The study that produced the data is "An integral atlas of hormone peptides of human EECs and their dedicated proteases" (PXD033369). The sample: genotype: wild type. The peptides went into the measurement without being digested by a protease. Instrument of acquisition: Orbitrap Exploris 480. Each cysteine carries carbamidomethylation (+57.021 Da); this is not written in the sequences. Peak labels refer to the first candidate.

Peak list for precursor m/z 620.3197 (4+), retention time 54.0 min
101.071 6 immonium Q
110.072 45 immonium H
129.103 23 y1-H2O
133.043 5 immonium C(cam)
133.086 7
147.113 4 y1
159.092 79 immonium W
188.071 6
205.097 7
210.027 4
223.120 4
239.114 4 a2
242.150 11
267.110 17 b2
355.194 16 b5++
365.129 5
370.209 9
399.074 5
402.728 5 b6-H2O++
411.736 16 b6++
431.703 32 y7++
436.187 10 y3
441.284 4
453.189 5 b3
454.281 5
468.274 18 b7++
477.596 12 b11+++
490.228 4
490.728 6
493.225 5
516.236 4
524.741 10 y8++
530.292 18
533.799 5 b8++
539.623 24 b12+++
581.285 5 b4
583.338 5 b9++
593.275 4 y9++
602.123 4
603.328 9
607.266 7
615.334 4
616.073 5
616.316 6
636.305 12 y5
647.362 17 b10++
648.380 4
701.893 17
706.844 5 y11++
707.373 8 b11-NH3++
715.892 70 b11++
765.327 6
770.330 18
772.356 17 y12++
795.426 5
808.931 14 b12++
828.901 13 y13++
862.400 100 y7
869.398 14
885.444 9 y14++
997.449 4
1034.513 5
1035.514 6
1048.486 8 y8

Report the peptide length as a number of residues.
Peptide length = 19 residues.

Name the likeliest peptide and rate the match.
1) HEWKKLIMVQHWPETVCEK	0.99